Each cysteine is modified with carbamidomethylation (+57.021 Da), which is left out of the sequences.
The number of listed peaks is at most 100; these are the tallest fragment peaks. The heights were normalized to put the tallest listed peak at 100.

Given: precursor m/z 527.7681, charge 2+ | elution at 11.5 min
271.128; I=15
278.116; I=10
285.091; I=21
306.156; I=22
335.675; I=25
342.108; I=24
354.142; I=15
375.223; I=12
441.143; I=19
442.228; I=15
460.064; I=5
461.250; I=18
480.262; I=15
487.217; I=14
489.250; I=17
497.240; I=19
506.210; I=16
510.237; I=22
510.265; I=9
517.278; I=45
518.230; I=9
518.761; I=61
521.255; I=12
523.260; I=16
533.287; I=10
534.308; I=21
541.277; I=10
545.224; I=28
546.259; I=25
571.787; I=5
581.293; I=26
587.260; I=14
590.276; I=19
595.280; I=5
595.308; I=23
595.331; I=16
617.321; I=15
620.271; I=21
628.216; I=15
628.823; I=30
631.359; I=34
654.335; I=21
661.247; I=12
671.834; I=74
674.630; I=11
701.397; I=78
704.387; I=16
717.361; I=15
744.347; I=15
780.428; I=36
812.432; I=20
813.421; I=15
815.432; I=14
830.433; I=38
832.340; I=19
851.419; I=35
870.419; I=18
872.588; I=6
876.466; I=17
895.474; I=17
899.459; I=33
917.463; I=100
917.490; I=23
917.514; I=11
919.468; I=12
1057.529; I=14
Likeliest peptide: HSEALGGVER, probability 99%
Theoretical neutral mass: 1053.5203 Da | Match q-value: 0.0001 | Measured neutral mass: 1053.522 Da | Residues the ladder does not order: A4-L5, G7-R10
Fragment annotation:
354.142 b3
517.278 y5
518.761 parent-H2O 2+
595.280 b6
701.397 y7
812.432 y8-H2O
813.421 y8-NH3
830.433 y8
899.459 y9-H2O
917.463 y9

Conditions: Species sampled: Flavobacterium johnsoniae. Conditions of this sample: medium: CYE medium. Proteolysis: trypsin. The instrument used was timsTOF Pro.